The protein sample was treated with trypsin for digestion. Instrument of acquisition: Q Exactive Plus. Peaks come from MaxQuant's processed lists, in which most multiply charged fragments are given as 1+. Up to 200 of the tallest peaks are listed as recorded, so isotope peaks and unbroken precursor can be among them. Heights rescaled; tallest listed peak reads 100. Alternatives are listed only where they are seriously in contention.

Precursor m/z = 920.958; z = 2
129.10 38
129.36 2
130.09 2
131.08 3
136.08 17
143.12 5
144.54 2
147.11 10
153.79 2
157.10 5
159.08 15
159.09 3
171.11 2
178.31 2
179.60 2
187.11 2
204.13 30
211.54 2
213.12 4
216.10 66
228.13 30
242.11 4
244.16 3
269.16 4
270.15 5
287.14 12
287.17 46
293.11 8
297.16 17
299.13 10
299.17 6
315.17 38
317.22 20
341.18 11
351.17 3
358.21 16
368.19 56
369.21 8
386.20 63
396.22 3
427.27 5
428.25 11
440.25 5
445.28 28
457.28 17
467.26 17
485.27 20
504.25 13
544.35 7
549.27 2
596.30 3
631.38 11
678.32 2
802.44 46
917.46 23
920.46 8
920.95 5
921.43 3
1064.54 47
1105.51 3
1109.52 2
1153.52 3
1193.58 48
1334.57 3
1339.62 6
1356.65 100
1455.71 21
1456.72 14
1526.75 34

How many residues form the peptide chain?
18 residues long.

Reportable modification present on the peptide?
No, none to report.

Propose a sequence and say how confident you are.
SAGVAVYEFDGNSVQLGK (prob. 0.99)

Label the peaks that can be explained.
y12 at 1356.65, b3 at 216.10, b5 at 386.20, b5-H2O at 368.19, y11 at 1193.58, y10 at 1064.54, a4 at 287.17, y8 at 802.44, b4 at 315.17, y1-H2O at 129.10, y14 at 1526.75, internal VQ at 228.13, y2 at 204.13, y4 at 445.28, y9 at 917.46, y13 at 1455.71, b6 at 485.27, y3 at 317.22, b6-H2O at 467.26, b4-H2O at 297.16, imm(Y) at 136.08, a6 at 457.28, a5 at 358.21, b2 at 159.08, y4-NH3 at 428.25, y6 at 631.38, y1 at 147.11, internal YE at 293.11, y5 at 544.35, internal QLG at 299.17, y12-NH3 at 1339.62, internal VA-CO at 143.12, y4-H2O at 427.27, internal GV at 157.10, a2 at 131.08, internal VA at 171.11, y2-NH3 at 187.11, y1-NH3 at 130.09

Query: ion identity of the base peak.
m/z 1356.65, ion y12, the last 12 residues (YEFDGNSVQLGK), charge 1+.